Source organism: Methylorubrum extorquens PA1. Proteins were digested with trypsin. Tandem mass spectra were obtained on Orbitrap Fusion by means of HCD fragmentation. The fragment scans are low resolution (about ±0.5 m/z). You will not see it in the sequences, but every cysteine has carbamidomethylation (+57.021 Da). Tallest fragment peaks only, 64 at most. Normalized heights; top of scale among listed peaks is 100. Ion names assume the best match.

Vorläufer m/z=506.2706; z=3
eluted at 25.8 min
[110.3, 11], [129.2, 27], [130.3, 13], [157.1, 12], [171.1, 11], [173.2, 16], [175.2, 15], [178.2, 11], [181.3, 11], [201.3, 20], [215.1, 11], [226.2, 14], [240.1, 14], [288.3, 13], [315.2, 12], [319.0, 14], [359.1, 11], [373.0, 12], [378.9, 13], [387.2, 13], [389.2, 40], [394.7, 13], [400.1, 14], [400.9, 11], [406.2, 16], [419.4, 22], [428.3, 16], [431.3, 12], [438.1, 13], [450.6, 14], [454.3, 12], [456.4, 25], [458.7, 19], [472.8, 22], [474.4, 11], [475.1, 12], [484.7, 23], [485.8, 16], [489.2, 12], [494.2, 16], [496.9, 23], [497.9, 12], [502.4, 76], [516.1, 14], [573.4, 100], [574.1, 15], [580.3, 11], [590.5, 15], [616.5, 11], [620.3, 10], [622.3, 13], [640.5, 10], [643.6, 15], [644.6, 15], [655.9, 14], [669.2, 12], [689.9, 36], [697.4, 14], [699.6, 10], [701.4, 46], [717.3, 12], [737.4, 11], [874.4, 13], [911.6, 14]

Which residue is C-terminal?
R (arginine).

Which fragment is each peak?
m/z 175.2: y1 +R
m/z 288.3: y2 +L
m/z 389.2: y3 +T
m/z 502.4: y4 +L
m/z 573.4: y5 +A
m/z 701.4: y7 +GA
m/z 387.2: y8^2 +A
m/z 129.2: b2^2 +KK
m/z 472.8: b9^2
m/z 157.1: y1-18

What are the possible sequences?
{"KKDEDEAGAALTLR": "confident"}

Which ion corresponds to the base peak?
The signal at m/z 573.4 is annotated y5: the last 5 residues (ALTLR), charge 1+.

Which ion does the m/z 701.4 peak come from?
Peak m/z 701.4 -> y7: the last 7 residues (GAALTLR), charge 1+.

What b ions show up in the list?
b2 and b9.

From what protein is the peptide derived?
Probable cytosol aminopeptidase (pepA, A9VXD6), residues 146 to 159.